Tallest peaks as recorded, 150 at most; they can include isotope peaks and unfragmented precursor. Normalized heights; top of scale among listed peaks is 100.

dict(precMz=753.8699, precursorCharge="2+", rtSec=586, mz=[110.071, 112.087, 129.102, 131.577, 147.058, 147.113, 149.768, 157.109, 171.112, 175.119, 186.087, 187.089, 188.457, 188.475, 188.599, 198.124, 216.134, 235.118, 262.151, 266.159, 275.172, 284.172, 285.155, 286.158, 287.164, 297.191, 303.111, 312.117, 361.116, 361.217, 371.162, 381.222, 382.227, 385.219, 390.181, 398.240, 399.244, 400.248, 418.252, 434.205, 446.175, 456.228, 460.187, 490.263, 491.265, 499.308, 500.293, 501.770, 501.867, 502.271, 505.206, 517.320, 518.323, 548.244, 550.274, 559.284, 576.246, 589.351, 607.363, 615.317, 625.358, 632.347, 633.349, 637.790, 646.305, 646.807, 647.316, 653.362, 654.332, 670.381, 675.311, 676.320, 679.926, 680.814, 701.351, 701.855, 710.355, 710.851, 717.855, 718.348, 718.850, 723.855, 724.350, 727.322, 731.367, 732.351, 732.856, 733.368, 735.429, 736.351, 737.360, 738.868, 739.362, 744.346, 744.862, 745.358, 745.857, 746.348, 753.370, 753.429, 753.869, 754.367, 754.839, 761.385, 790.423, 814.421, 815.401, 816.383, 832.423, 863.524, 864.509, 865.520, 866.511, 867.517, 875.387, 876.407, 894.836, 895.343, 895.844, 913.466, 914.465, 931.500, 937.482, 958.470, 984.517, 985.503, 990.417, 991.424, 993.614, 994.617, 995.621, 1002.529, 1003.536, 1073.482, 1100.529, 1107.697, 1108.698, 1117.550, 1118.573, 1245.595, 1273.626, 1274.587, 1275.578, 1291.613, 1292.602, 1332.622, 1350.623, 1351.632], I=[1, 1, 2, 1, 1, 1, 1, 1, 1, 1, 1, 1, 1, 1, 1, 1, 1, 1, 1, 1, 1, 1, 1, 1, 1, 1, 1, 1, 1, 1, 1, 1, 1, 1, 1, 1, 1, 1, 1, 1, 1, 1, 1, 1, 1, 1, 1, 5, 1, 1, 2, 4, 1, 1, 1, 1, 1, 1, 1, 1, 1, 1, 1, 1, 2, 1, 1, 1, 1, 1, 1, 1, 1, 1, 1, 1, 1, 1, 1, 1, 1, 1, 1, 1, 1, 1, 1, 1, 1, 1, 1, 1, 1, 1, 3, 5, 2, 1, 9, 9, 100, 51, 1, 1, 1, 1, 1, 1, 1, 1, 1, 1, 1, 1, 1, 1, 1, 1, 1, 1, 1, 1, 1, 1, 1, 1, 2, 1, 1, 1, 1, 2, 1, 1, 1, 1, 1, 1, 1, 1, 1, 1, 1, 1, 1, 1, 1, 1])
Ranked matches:
1. SKC(pam)DAVAEDVRSR [90%]
Modified residues: propionamide on C3 | Elemental formula: C59H103N21O23S | Theoretical neutral mass: 1505.7256 Da | Precursor mass error: -0.3 ppm | Matched intensity: 82% | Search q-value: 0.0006 | Protein match: Saccharopine dehydrogenase (Amuc_0148, B2ULU8) | Position in protein: 38-50 | Protein's organism: Akkermansia muciniphila | Neutral mass: 1505.725 Da
Marked peaks: imm R-NH3 (112.087) | y1-H2O (157.109) | AV internal (171.112) | y1 (175.119) | b2-H2O (198.124) | b2 (216.134) | y2 (262.151) | C(pam)DA internal (361.116) | b3 (390.181) | y3 (418.252) | C(pam)DAV internal (460.187) | y4-H2O (499.308) | y4-NH3 (500.293) | y9++ (501.770) | y9++ isotope (502.271) | b4 (505.206) | y4 (517.320) | y4 isotope (518.323) | y10-H2O++ (550.274) | y10++ (559.284) | b5 (576.246) | y5-NH3 (615.317) | y5 (632.347) | y5 isotope (633.349) | y11-NH3++ (637.790) | y11++ (646.305) | y11++ isotope (646.807) | a6 (647.316) | b6 (675.311) | b6 isotope (676.320) | y12-H2O++ (701.351) | y12-H2O++ isotope (701.855) | y12++ (710.355) | y12++ isotope (710.851) | precursor-H2O++ (744.862) | precursor-NH3++ (745.358) | precursor-NH3++ isotope (745.857) | b7 (746.348) | precursor++ (753.869) | precursor++ isotope (754.367) | y6 (761.385) | y7-H2O (814.421) | y7-NH3 (815.401) | y7 (832.423) | b8 (875.387) | y8-NH3 (914.465) | y8 (931.500) | y9-H2O (984.517) | y9-NH3 (985.503) | b9 (990.417) | b9 isotope (991.424) | y9 (1002.529) | y9 isotope (1003.536) | y10-NH3 (1100.529) | y10 (1117.550) | b11 (1245.595) | y11-NH3 (1274.587) | y11 (1291.613) | b12 (1332.622)

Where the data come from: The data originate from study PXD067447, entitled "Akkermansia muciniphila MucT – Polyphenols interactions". Sample source (organism): Akkermansia muciniphila ATCC BAA-835. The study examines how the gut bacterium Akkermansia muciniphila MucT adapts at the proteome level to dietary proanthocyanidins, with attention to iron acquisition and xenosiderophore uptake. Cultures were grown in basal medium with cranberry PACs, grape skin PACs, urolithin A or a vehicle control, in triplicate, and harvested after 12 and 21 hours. Conditions of this sample: strain: MucT (ATCC BAA-835); material: cells; medium: basal medium; treatment: vehicle control; time: 21 h. For digestion, trypsin was used. The mass spectrometer used was Orbitrap Exploris 480, with HCD as the fragmentation method.